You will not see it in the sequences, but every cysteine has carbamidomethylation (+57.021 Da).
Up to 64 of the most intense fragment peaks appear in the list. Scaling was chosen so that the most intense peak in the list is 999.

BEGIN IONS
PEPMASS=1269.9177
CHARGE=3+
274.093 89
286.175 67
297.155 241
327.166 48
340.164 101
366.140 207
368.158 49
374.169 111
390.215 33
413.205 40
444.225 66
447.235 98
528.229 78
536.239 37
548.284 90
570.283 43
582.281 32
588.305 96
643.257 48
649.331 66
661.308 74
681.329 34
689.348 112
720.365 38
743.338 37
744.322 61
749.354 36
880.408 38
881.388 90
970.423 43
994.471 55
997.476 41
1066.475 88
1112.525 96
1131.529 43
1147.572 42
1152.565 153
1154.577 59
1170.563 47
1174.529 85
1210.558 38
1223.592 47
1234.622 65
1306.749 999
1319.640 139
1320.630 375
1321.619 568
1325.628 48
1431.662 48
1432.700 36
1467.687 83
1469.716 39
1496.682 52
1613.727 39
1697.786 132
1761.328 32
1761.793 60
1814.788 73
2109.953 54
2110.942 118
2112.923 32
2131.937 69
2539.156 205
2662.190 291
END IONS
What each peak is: 390.215 (y(3)), 447.235 (y(4)), 548.284 (y(5)), 649.331 (y(6)), 720.365 (y(7)), 880.408 (y(8)), 1496.682 (y(14)), 2110.942 (y(20)), 1112.525 (y(21)(2+)), 1613.727 (y(30)(2+)), 1761.793 (y(33)(2+)), 286.175 (b(3)), 1325.628 (b(13)), 1697.786 (b(16)), 582.281 (y(11)-18(2+)), 2539.156 (b(24)-17)
Possible peptides: {"LATPAQFSETVSAVCLPSADEDFPAGMLCATTGWGK and a sodium ion in place of a proton (+21.982 Da), position not fixed by the fragments": 0.40}

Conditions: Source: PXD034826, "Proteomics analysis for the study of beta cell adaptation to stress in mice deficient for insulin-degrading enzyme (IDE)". Source species: Mus musculus. Experimental condition: strain: NOD; material: pancreatic islets. The enzyme used for digestion was trypsin. Measured on timsTOF. Charge deconvolution was applied to those fragments whose charge was readable.